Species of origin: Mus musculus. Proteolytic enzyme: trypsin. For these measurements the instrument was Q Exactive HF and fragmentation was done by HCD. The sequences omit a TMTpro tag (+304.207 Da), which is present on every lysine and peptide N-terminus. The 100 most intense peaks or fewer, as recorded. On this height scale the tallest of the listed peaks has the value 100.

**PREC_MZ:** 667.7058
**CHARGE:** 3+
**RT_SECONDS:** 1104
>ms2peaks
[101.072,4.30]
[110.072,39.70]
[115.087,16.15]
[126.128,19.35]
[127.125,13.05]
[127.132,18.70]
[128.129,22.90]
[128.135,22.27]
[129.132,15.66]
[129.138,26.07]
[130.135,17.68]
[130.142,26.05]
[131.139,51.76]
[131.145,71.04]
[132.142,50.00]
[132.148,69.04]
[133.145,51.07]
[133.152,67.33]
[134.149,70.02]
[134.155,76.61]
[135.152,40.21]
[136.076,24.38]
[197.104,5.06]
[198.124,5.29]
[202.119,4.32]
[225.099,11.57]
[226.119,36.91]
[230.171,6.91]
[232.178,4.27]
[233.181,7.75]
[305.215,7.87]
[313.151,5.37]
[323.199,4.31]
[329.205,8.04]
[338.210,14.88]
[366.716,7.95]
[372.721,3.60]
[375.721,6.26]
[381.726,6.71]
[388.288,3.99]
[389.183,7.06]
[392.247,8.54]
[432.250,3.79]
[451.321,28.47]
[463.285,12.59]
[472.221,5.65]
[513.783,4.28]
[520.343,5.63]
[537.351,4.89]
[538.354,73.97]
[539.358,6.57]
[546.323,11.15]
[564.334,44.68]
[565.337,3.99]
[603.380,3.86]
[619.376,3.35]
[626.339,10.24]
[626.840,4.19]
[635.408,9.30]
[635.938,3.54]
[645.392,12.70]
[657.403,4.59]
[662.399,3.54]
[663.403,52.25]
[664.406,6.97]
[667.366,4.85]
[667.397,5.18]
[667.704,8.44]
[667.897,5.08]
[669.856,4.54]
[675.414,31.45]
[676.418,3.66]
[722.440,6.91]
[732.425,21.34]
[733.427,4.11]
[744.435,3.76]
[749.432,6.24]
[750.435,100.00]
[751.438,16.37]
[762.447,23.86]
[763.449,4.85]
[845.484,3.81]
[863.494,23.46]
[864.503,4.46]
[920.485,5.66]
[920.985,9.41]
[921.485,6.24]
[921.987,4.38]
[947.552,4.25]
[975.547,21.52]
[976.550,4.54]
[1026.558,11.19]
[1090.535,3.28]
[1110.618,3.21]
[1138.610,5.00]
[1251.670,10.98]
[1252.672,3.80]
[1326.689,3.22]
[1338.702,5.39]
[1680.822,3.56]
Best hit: SATVSPQYTSHSK
Certainty: very strong
Formula: C75[13C]14H143N19[15N]4O28
Precursor mass error: +6.6 ppm
Matched intensity: 92%
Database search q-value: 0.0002
Organism: Mus musculus
Peak assignments: [(101.072, "imm Q"), (110.072, "imm H"), (126.128, "reporter ion"), (127.125, "reporter ion"), (127.132, "reporter ion"), (128.129, "reporter ion"), (128.135, "reporter ion"), (129.132, "reporter ion"), (129.138, "reporter ion"), (130.135, "reporter ion"), (130.142, "reporter ion"), (131.139, "reporter ion"), (131.145, "reporter ion"), (132.142, "reporter ion"), (132.148, "reporter ion"), (133.145, "reporter ion"), (133.152, "reporter ion"), (134.149, "reporter ion"), (134.155, "reporter ion"), (135.152, "reporter ion"), (136.076, "imm Y"), (197.104, "int SH-CO"), (198.124, "int PQ-CO"), (225.099, "int SH"), (226.119, "int PQ"), (305.215, "cleaved tag"), (313.151, "int SPQ"), (329.205, "y3-H2O++"), (338.210, "y3++"), (372.721, "y4-H2O++"), (381.726, "y4++"), (389.183, "int PQY"), (392.247, "b1"), (432.250, "y5++"), (451.321, "y1"), (463.285, "b2"), (513.783, "y6++"), (520.343, "y2-H2O"), (538.354, "y2"), (539.358, "y2 isotope"), (546.323, "b3-H2O"), (564.334, "b3"), (565.337, "b3 isotope"), (626.339, "y8++"), (626.840, "y8++ isotope"), (635.408, "a4"), (645.392, "b4-H2O"), (657.403, "y3-H2O"), (663.403, "b4"), (664.406, "b4 isotope"), (667.704, "p+++"), (669.856, "y9++"), (675.414, "y3"), (676.418, "y3 isotope"), (722.440, "a5"), (732.425, "b5-H2O"), (733.427, "b5-H2O isotope"), (744.435, "y4-H2O"), (750.435, "b5"), (751.438, "b5 isotope"), (762.447, "y4"), (763.449, "y4 isotope"), (845.484, "y5-H2O"), (863.494, "y5"), (864.503, "y5 isotope"), (947.552, "a7"), (975.547, "b7"), (976.550, "b7 isotope"), (1026.558, "y6"), (1110.618, "a8"), (1138.610, "b8"), (1251.670, "y8"), (1252.672, "y8 isotope"), (1326.689, "b10"), (1338.702, "y9")]